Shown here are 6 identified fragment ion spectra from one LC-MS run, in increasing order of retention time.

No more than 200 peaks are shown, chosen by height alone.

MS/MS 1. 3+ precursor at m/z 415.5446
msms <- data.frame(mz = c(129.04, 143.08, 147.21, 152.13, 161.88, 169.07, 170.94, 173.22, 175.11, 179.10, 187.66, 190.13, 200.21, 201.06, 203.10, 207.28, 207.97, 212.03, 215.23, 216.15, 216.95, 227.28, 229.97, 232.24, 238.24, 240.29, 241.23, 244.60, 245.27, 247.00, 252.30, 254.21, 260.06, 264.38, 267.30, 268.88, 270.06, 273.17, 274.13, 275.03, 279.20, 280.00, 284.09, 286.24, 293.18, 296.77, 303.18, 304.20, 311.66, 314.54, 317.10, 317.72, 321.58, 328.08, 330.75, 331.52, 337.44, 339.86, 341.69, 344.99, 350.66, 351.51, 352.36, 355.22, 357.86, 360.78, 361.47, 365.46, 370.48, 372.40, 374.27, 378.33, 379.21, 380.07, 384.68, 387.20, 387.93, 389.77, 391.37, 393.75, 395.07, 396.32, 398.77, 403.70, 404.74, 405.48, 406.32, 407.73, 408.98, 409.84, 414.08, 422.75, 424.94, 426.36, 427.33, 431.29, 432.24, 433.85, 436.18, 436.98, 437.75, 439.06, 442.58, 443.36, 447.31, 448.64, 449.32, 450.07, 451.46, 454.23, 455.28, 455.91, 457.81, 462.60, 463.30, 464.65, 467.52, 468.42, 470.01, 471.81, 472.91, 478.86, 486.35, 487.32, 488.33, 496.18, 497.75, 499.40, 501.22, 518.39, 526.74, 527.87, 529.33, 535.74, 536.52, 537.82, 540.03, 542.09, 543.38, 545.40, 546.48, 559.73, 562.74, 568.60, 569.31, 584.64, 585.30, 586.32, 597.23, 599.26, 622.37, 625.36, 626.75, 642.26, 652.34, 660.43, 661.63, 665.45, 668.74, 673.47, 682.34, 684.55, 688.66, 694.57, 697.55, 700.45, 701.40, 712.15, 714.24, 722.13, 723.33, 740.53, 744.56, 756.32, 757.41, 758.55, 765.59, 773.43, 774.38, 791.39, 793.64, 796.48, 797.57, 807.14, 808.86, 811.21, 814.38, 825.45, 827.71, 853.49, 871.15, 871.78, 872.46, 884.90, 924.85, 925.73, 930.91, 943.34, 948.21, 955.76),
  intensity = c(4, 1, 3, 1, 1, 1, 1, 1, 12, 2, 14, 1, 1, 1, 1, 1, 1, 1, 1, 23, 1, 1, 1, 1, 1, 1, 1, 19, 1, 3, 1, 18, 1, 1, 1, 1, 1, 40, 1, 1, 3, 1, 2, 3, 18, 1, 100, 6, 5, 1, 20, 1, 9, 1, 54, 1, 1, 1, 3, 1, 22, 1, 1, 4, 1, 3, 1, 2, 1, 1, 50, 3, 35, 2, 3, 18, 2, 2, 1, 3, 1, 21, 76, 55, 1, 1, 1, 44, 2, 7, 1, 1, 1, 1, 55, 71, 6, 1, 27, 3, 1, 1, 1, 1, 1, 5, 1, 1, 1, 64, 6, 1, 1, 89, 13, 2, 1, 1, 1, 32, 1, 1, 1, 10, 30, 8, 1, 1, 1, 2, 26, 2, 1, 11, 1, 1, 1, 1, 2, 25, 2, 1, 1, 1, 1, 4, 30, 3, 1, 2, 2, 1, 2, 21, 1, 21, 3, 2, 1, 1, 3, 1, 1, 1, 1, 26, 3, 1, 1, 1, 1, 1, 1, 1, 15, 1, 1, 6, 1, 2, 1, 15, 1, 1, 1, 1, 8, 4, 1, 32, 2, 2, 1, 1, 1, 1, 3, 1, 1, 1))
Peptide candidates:
1. RPTVMN[Deamidated]GGGAQR, secure, 99%
PTMs: deamidation on N6 | Precursor mass error: +2.3 ppm | Bonds covered: 10 of 11 | Protein match: Spider silk-constituting element SpiCE-NMi1 (SpiCE-NMi1, A0A8X6WI55) | Neutral mass: 1243.612 Da
Explained peaks: y1 = 175.11; y3++ = 187.66; y4++ = 216.15; y5++ = 244.60; b2 = 254.21; y6++ = 273.17; y2-NH3 = 286.24; b5++ = 293.18; y2 = 303.18; y7++ = 330.75; b6++ = 350.66; b3 = 355.22; y3 = 374.27; b7++ = 379.21; y8++ = 396.32; b8-H2O++ = 398.77; b8++ = 407.73; b9-H2O++ = 427.33; y4 = 431.29; y4 isotope = 432.24; b9++ or b4-H2O = 436.18; b4 = 454.23; b4 isotope = 455.28; b10++ = 471.81; y10-H2O++ = 487.32; y5 = 488.33; b11-H2O++ = 526.74; b11++ or y11-H2O++ = 535.74; y6 = 545.40; y6 isotope = 546.48; b5 = 585.30; b5 isotope = 586.32; y7 = 660.43; b6-H2O = 682.34; b6 = 700.45; b6 isotope = 701.40; b7 = 757.41; b7 isotope = 758.55; b8-H2O = 796.48; b8-H2O isotope = 797.57; b8 = 814.38

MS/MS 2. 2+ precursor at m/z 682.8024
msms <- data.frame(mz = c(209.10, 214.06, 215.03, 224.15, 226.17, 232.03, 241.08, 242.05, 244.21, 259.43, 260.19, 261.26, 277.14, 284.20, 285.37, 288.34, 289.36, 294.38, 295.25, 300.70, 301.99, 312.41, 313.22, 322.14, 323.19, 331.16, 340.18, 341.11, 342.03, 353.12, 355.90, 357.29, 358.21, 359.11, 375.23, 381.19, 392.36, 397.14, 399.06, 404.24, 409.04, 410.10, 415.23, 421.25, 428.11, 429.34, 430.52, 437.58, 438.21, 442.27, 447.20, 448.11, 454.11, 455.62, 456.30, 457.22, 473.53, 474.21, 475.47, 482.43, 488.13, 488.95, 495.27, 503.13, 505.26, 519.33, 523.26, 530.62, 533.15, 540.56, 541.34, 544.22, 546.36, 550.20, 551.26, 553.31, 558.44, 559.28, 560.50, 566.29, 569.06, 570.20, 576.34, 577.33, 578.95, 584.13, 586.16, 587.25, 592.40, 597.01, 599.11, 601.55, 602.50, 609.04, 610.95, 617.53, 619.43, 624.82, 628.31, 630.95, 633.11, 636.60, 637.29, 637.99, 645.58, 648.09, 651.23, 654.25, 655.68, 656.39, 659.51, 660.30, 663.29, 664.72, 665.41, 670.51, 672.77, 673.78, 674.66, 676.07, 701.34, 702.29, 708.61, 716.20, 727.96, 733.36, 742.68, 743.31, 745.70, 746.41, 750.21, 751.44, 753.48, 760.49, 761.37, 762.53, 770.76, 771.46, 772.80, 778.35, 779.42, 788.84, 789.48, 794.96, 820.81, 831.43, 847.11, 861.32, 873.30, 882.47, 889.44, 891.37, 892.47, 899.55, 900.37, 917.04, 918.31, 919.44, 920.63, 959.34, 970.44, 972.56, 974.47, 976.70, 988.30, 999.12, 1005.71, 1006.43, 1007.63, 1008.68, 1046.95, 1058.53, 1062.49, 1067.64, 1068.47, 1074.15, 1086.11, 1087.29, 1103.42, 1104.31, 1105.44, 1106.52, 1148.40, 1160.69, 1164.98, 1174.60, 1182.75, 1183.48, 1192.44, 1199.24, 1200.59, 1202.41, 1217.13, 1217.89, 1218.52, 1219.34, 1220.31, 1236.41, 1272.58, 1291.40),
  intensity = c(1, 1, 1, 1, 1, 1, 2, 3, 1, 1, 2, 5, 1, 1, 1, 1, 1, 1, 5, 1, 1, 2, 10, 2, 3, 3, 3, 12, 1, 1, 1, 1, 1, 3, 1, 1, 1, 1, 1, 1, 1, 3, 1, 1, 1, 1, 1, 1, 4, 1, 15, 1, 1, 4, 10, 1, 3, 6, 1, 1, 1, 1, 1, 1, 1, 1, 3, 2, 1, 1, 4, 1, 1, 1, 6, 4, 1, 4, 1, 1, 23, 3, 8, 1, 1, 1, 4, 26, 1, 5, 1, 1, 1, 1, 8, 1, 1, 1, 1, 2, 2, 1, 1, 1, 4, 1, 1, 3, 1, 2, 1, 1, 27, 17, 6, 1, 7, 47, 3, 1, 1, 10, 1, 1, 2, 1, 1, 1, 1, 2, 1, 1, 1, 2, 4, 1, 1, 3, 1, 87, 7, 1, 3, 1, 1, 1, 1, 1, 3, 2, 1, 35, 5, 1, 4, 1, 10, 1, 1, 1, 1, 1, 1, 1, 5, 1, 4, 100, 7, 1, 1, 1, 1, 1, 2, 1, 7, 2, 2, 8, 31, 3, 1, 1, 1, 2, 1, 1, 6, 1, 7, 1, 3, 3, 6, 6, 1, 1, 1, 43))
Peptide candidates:
1. GN[Deamidated]SVDIDSEWNK, secure, 98%
PTMs: deamidation on N2 | Precursor mass error: +0.8 ppm | Bonds covered: 11 of 11 | Protein match: Spider silk-constituting element SpiCE-NMi1 (SpiCE-NMi1, A0A8X6WI55) | Neutral mass: 1363.590 Da
Explained peaks: b3-H2O = 242.05; y2 = 261.26; a4 = 331.16; b4-H2O = 341.11; b4 = 359.11; y3 = 447.20; y3 isotope = 448.11; b5-H2O = 456.30; b5-H2O isotope = 457.22; b5 = 474.21; y9++ = 553.31; y4 = 576.34; y4 isotope = 577.33; b6 = 587.25; y11++ = 654.25; y5 = 663.29; prec-H2O++ = 673.78; b7 = 702.29; y6 = 778.35; y6 isotope = 779.42; y7-H2O = 873.30; y7 = 891.37; y7 isotope = 892.47; b9-H2O = 900.37; b9 = 918.31; b9 isotope = 919.44; y8 = 1006.43; b10 = 1104.31; y9 = 1105.44; y9 isotope = 1106.52; y10 = 1192.44; b11-H2O = 1200.59; b11 = 1218.52

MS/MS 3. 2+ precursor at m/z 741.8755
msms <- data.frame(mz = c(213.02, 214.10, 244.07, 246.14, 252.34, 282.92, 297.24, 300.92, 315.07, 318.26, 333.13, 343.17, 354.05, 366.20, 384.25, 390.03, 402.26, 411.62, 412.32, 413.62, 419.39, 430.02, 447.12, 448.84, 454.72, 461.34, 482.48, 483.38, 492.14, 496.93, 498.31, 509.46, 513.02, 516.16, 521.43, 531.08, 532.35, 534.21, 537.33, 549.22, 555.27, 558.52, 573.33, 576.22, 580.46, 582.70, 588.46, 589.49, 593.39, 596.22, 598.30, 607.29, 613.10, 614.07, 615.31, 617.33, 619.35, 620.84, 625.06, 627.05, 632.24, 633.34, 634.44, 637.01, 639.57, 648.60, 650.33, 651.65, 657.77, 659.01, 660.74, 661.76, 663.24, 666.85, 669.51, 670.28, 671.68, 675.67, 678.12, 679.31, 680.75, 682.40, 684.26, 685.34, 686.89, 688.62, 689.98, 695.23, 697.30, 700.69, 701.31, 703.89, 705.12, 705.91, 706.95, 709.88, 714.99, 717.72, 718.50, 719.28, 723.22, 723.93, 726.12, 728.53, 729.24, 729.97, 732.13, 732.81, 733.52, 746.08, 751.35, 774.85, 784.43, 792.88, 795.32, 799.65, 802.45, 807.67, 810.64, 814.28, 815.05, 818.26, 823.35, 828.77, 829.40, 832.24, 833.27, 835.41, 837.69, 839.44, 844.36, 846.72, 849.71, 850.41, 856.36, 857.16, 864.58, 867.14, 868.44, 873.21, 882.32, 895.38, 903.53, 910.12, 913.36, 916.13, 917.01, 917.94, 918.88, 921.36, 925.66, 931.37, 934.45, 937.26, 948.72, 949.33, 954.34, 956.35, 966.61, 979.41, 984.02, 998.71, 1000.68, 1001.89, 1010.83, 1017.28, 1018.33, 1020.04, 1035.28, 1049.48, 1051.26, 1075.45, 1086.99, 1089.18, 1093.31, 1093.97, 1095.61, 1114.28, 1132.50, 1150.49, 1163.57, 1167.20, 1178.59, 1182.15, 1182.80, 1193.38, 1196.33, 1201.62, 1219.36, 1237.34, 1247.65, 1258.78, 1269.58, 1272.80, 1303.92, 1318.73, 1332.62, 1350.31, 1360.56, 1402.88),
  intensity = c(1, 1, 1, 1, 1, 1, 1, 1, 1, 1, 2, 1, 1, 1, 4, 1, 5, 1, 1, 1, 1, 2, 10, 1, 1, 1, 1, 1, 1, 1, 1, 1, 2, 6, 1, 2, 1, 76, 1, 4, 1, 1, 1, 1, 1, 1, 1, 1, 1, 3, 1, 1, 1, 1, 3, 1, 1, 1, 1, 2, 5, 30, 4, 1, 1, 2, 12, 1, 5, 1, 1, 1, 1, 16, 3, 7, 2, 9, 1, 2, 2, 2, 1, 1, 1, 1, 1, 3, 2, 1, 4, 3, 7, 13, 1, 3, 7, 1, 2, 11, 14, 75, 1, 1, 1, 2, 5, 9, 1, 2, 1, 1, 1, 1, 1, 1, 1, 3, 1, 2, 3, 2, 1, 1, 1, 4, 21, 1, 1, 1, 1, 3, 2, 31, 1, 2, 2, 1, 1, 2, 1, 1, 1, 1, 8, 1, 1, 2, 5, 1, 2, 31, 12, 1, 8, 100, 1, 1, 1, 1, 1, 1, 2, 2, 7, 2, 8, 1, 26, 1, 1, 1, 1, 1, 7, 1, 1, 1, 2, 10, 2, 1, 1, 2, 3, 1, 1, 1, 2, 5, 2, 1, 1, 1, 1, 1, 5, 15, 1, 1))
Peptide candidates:
1. VNSFTTSLVSGGSLN, secure, 99%
PTMs: none | Precursor mass error: +0.2 ppm | Bonds covered: 10 of 14 | Protein match: Major ampullate spidroin 3C variant 1 (MaSp3C1, A0A8X7BMM6) | Neutral mass: 1481.736 Da | Specificity: one end was not made by the enzyme
Explained peaks: y5 = 447.12; y6-H2O = 516.16; y6 = 534.21; b5 = 549.22; y7-H2O = 615.31; b6-H2O = 632.24; y7 or b6-NH3 = 633.34; b6 = 650.33; b7-H2O = 719.28; prec-H2O++ = 732.81; b8-H2O = 832.24; y9 = 833.27; b8 = 850.41; b9-H2O = 931.37; y10 = 934.45; b9 = 949.33; y11 = 1035.28; b11 = 1093.31; b12 = 1150.49; b13 = 1237.34; b14-H2O = 1332.62; b14 = 1350.31

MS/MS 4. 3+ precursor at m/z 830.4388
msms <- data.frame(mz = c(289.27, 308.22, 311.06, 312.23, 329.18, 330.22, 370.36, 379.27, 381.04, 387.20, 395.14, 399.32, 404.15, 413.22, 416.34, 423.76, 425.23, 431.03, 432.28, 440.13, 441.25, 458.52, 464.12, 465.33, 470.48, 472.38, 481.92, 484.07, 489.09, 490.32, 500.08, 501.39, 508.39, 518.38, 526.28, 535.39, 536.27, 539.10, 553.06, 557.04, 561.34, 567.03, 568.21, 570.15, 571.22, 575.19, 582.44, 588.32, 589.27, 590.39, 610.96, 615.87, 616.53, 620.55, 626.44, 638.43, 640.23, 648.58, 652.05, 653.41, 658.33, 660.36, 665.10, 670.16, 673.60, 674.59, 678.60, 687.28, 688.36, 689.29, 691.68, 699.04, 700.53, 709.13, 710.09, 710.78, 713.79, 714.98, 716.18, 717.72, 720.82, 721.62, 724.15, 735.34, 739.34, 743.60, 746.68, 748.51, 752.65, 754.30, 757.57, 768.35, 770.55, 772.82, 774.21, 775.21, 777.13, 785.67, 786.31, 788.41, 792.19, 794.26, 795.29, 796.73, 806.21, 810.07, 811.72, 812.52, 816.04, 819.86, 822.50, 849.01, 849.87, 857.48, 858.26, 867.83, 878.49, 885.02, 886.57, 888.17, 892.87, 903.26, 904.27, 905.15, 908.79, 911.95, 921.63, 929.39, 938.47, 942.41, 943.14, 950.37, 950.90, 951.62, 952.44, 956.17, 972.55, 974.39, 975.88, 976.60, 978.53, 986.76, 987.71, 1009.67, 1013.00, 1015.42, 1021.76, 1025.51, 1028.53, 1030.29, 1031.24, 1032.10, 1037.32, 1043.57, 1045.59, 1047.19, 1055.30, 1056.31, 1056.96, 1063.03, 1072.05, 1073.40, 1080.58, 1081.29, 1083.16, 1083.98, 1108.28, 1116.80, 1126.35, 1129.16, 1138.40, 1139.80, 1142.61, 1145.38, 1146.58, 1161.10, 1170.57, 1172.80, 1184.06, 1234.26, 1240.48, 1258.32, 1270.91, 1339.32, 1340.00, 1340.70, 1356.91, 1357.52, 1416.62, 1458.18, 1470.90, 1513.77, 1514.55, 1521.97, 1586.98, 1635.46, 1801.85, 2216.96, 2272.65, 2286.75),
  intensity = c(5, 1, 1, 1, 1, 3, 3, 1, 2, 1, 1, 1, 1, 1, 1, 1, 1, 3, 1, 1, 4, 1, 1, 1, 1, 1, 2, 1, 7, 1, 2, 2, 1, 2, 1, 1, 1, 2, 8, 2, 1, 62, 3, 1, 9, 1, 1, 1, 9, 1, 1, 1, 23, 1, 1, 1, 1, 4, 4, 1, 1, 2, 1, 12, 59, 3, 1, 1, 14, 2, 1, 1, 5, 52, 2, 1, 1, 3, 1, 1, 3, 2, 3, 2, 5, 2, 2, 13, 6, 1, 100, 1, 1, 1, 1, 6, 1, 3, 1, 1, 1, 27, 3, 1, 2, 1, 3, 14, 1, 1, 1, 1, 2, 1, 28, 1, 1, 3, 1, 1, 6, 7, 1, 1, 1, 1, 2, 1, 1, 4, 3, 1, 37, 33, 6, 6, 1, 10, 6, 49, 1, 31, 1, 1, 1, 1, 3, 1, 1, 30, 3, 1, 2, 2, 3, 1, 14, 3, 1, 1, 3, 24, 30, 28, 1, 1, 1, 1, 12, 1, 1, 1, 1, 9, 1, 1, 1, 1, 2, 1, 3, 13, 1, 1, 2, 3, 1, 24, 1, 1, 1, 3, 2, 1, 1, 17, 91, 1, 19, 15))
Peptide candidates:
1. SEITSAVSQAVANVRPGSSPAVYAK, secure, 99%
PTMs: none | Precursor mass error: +1.0 ppm | Bonds covered: 14 of 24 | Protein match: Aciniform spidroin 1A variant 1 (AcSp1A1, A0A8X6WHC4) | Neutral mass: 2488.295 Da | Specificity: one end was not made by the enzyme
Explained peaks: b3 = 330.22; y3 = 381.04; b4 = 431.03; y11++ = 567.03; b6-H2O = 571.22; b6 = 589.27; b6 isotope = 590.39; y12++ = 616.53; b7-H2O or b14-H2O++ = 670.16; y13++ = 673.60; b7 = 688.36; b7 isotope = 689.29; y14++ = 709.13; y22+++ = 720.82; b15-H2O++ = 748.51; b15++ = 757.57; b8 = 775.21; y16++ = 794.26; y17++ = 858.26; b9 = 903.26; b9 isotope = 904.27; y19++ = 950.90; b10 = 974.39; y10 = 976.60; y20++ = 986.76; y21++ = 1030.29; b22++ = 1055.30; b11 = 1073.40; y22++ = 1080.58; b12-H2O = 1126.35; b13-H2O = 1240.48; b13 = 1258.32; b14 = 1357.52; b15 = 1513.77; y18 = 1801.85

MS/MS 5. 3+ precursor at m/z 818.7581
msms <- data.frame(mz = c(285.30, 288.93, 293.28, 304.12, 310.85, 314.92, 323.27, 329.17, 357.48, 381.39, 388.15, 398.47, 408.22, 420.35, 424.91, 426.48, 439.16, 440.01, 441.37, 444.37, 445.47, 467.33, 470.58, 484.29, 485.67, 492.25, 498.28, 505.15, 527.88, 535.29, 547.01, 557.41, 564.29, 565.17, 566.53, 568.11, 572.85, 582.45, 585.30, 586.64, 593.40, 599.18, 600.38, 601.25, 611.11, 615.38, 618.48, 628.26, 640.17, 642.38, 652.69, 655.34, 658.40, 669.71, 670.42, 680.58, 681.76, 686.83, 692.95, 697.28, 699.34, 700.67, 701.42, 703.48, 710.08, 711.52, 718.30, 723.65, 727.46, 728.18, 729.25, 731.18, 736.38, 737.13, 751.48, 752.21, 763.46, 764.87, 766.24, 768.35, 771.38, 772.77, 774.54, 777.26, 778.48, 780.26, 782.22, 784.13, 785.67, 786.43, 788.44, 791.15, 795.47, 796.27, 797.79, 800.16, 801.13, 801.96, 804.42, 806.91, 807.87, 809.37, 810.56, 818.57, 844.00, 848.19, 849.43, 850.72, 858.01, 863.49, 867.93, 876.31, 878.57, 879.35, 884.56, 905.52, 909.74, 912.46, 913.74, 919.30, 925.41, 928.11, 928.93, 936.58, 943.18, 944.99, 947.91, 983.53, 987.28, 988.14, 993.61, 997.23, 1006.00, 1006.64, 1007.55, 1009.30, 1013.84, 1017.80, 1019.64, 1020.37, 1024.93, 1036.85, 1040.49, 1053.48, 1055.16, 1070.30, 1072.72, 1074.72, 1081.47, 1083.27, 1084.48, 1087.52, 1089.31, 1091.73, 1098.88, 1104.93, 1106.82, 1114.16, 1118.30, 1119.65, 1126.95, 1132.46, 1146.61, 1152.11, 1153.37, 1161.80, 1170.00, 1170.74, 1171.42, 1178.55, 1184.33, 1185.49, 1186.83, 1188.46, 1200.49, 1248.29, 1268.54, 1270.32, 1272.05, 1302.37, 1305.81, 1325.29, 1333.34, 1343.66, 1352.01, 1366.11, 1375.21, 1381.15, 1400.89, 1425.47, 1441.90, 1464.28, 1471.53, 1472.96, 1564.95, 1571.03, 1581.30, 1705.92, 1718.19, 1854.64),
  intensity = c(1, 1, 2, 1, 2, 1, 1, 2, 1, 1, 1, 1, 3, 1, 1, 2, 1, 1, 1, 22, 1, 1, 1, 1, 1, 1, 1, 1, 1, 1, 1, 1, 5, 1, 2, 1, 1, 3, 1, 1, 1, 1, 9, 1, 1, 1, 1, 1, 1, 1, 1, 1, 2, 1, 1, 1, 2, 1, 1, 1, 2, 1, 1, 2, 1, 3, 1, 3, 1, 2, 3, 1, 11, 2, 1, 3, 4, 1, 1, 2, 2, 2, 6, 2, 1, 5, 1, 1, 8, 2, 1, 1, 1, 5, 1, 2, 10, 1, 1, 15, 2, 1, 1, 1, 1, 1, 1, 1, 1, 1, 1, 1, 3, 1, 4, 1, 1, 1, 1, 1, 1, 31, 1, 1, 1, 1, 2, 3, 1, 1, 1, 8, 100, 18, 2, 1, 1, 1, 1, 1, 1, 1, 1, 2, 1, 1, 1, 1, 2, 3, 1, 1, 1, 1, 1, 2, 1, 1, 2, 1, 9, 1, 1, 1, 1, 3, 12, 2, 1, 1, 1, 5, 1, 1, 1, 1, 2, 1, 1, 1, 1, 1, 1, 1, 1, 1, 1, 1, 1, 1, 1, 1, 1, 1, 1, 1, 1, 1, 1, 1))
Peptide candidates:
1. ISGGPSSQITSAVSQAVANVRPGSSP, probable, 90%
PTMs: none | Precursor mass error: +0.6 ppm | Bonds covered: 9 of 25 | Protein match: Aciniform spidroin 1A variant 1 (AcSp1A1, A0A8X6WHC4) | Neutral mass: 2453.252 Da | Specificity: one end was not made by the enzyme
Explained peaks: y4-H2O = 329.17; y5 = 444.37; y5 isotope = 445.47; y6-H2O = 582.45; y6 = 600.38; y6 isotope = 601.25; y7 = 699.34; y15-H2O++ = 711.52; b16++ = 736.38; b19++ = 878.57; y9 = 884.56; b20++ = 928.11; y10 = 983.53; b21-H2O++ = 997.23; b21++ = 1006.00; b23++ = 1083.27; b24++ = 1126.95; b25++ = 1170.00; b13 = 1185.49

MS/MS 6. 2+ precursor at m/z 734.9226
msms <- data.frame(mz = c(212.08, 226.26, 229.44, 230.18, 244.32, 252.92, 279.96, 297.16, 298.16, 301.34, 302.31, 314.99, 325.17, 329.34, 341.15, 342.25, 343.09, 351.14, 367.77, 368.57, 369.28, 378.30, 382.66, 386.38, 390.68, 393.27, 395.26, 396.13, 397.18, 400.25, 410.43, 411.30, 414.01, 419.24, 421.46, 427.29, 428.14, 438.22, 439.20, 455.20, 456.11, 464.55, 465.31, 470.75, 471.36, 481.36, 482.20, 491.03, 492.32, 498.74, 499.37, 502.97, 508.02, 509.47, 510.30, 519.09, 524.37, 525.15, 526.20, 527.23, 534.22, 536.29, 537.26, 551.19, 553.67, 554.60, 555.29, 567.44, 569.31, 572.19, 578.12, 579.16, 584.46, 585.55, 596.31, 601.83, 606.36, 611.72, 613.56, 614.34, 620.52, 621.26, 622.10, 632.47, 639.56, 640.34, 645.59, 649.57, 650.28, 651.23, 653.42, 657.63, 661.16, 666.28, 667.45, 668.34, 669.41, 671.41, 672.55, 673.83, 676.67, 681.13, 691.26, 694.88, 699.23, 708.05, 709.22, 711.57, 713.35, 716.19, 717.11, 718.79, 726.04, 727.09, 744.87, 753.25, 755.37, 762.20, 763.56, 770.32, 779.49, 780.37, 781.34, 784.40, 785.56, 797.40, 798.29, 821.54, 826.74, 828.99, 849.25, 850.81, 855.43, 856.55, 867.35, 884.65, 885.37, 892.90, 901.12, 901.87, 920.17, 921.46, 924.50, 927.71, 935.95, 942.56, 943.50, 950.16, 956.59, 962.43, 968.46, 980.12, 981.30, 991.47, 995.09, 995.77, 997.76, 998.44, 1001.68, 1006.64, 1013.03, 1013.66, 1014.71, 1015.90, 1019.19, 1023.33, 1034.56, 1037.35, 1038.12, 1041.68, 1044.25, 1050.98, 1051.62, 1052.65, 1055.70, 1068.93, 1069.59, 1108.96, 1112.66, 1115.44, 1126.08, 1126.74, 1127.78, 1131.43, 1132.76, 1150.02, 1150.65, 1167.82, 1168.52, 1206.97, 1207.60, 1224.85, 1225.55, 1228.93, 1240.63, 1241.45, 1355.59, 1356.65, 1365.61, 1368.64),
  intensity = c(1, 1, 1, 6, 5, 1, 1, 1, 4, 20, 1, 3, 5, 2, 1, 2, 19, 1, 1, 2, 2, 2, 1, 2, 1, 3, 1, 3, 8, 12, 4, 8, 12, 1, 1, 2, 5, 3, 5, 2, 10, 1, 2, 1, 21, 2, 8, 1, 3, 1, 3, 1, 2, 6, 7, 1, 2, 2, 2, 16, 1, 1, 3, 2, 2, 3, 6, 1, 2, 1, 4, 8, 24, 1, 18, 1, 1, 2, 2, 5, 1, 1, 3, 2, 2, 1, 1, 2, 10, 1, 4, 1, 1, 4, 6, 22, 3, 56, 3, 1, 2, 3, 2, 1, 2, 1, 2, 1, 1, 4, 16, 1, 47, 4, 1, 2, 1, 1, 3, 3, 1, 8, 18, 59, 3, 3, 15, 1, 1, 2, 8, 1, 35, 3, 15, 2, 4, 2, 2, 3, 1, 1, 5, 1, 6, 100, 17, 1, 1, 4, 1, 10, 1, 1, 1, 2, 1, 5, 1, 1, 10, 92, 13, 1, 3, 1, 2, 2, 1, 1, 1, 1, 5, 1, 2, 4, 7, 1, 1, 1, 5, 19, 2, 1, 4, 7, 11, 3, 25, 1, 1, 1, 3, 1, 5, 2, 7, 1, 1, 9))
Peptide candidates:
1. IN[Deamidated]NLASALSIAVGPK, probable, 90%
2. INN[Deamidated]LASALSIAVGPK, outside chance, 10%
The peaks do not settle the modification site.
PTMs: deamidation on N2 | Precursor mass error: +0.6 ppm | Bonds covered: 12 of 14 | Protein match: Aciniform spidroin 1A variant 1 (AcSp1A1, A0A8X6WHC4) | Neutral mass: 1467.831 Da
Explained peaks for the first candidate: y2 = 244.32; y3 = 301.34; b3-H2O = 325.17; b3 = 343.09; y4 = 400.25; b4-H2O = 438.22; b4-NH3 = 439.20; b4 = 456.11; y5 = 471.36; a5 = 499.37; b5-NH3 = 510.30; b5 = 527.23; y6 = 584.46; y6 isotope = 585.55; b6-H2O = 596.31; b6 = 614.34; y7-H2O = 653.42; b7-H2O = 667.45; b7-NH3 = 668.34; b7-NH3 isotope = 669.41; y7 = 671.41; y7 isotope = 672.55; prec-H2O++ = 726.04; b8-H2O = 780.37; b8-NH3 = 781.34; y8 = 784.40; y8 isotope = 785.56; b8 = 798.29; y9 = 855.43; y9 isotope = 856.55; b9-H2O = 867.35; b9 = 885.37; y10-H2O = 924.50; y10 = 942.56; y10 isotope = 943.50; b10 = 998.44; y11 = 1013.66; y11 isotope = 1014.71; b11-H2O = 1051.62; b11-H2O isotope = 1052.65; b11 = 1069.59; y12 = 1126.74; y12 isotope = 1127.78; b12-H2O = 1150.65; b12 = 1168.52; b13 = 1225.55; y13 = 1240.63; y13 isotope = 1241.45

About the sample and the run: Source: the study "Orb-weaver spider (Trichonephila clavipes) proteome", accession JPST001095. The sample was taken from Trichonephila clavipes. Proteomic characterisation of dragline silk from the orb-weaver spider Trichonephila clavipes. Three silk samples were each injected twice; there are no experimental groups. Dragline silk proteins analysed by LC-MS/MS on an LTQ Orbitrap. Conditions of this sample: material: dragline silk. Proteins were proteolysed with trypsin. The measurements were made on LTQ Orbitrap. Low-resolution MS/MS; allow 0.5 m/z on fragment masses.